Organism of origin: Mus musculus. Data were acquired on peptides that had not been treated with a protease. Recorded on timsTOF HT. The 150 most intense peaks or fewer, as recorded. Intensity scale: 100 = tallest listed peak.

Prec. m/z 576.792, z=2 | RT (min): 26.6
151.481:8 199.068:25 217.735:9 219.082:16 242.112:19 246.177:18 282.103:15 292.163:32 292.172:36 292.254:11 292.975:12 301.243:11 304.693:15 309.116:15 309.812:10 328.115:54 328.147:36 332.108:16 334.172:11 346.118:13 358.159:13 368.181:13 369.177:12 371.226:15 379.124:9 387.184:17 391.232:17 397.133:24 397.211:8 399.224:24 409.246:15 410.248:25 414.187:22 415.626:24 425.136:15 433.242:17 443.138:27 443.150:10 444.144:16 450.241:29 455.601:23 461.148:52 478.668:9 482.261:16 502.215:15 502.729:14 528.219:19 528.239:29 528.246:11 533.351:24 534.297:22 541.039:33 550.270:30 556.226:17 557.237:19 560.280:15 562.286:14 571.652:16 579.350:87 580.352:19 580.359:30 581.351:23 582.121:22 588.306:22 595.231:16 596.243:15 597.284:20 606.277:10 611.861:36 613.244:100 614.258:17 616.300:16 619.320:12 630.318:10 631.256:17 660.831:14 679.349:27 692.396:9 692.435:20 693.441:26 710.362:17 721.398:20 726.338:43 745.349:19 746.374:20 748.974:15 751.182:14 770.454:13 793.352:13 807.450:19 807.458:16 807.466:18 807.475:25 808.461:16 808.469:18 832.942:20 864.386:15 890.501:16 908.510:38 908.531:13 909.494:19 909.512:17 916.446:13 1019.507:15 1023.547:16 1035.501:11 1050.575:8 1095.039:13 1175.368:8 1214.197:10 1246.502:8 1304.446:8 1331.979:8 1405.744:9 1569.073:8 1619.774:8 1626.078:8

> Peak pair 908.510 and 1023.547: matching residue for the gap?
The match is aspartate (D): gap 115.037, residue mass 115.027.

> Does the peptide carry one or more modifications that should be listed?
Modifications to report: none.

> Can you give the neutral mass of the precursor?
Neutral mass = 2 × (m/z − 1.00728) = 1151.569 Da.

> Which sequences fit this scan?
EDTDLGLYKV
Chance of being right: 0.99
Not ruled out: n/a

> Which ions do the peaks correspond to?
246.177: y2; 328.115: b3-H2O; 332.108: int(DTD); 346.118: b3; 391.232: y3-H2O; 399.224: int(DLGL); 409.246: y3; 443.138: b4-H2O; 444.144: b4-H2O 13C; 461.148: b4; 556.226: b5-H2O; 579.350: y5; 580.352: y5 13C; 580.359: y5 13C; 613.244: b6-H2O; 631.256: b6; 692.435: y6; 726.338: b7-H2O; 807.458: y7; 808.461: y7 13C; 890.501: y8-H2O; 908.510: y8; 909.512: y8 13C; 1023.547: y9; 1035.501: b9